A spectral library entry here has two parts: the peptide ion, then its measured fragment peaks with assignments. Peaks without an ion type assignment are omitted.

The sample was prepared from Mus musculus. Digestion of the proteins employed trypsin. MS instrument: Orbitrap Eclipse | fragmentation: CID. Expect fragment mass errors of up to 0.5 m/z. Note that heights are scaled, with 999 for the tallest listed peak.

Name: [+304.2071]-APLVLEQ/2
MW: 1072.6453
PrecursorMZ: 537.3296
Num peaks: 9
258.1 106 y2-H2O
276.1 179 y2
376.3 112 b1
389.2 229 y3
528.4 245 prec-H2O++
685.5 377 b4
698.5 103 y6
798.5 535 b5
927.7 999 b6
ID confidence: 95%